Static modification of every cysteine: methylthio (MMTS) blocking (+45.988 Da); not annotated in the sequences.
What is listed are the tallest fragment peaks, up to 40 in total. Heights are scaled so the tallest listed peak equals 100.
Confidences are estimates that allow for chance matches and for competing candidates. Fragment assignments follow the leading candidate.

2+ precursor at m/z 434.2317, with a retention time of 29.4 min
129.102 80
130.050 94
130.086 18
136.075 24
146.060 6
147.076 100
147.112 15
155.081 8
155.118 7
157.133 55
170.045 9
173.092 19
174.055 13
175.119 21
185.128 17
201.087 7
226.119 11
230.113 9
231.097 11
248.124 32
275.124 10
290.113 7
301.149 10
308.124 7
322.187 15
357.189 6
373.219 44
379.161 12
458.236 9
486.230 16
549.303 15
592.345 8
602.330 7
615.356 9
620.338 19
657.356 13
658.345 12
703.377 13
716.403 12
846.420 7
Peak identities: y1-NH3 130.050; Y immonium 136.075; y1 147.076; int AT-H2O 155.081; int AT 173.092; y2-H2O 230.113; y2-NH3 231.097; y2 248.124; int GSY-H2O 290.113; y3-H2O 301.149; int GSY 308.124; int GSYA 379.161; b5 549.303; a6 592.345; b6-H2O 602.330; b6 620.338; b7-H2O 703.377
Best hit: KLGSYATQ [90%]
Mods: none
Formula: C38H62N10O13
Theoretical neutral mass: 866.4498 Da
Share of listed intensity explained: 49%
Bonds covered: 3 of 7
Protein match: Sodium/metabolite cotransporter BASS4, chloroplastic (Mp_7g00090, A0AAF6BUL8)
Residues: 463-470
Observed mass: 866.449 Da
Residues whose order the peaks leave open: K1-Y5

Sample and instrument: Species sampled: Marchantia polymorpha. Digest: trypsin. Data were collected with HCD fragmentation on Orbitrap Exploris 480.